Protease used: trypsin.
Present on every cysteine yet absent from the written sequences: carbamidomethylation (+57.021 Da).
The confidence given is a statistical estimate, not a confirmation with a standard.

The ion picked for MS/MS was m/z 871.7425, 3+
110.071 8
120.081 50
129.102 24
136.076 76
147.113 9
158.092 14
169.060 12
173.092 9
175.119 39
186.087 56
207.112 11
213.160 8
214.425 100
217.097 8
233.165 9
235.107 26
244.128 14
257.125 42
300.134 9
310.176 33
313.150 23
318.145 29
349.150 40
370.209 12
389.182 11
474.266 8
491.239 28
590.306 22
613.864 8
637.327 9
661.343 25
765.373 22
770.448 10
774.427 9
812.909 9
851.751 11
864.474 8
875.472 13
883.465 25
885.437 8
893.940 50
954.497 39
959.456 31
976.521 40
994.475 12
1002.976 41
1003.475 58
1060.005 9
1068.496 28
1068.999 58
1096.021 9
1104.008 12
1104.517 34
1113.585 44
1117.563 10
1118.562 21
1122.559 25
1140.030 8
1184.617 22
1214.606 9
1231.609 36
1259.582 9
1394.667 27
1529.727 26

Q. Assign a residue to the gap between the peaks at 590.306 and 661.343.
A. A residue mass of 71.037, that of alanine (A), matches the observed gap of 71.037.

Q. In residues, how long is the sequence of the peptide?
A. Residue count: 25.

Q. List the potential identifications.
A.
1) FSTAAMSMGSISEEAHTTLAVAMNR [secure, 99%]

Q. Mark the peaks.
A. [(110.071, "H immonium"), (120.081, "F immonium"), (158.092, "y1-NH3"), (173.092, "int. TA"), (175.119, "y1"), (207.112, "a2"), (217.097, "b2-H2O"), (235.107, "b2"), (244.128, "int. TAA"), (318.145, "b3-H2O"), (389.182, "b4-H2O"), (491.239, "y4"), (590.306, "y5"), (661.343, "y6"), (765.373, "y14++"), (774.427, "y7"), (812.909, "y15-H2O++"), (875.472, "y8"), (893.940, "y17++"), (959.456, "y18++"), (976.521, "y9"), (1002.976, "y19++"), (1003.475, "y19++ M+1"), (1068.496, "y20++"), (1068.999, "y20++ M+1"), (1104.008, "y21++"), (1113.585, "y10"), (1184.617, "y11"), (1529.727, "y14")]

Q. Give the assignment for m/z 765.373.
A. The annotation at m/z 765.373 is y14++, which stands for the last 14 residues (SEEAHTTLAVAMNR), charge 2+.

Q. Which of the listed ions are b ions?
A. b2.

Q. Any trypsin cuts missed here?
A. None.

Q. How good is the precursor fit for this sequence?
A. The calculated m/z comes out at 871.7417, for an error of +0.9 ppm.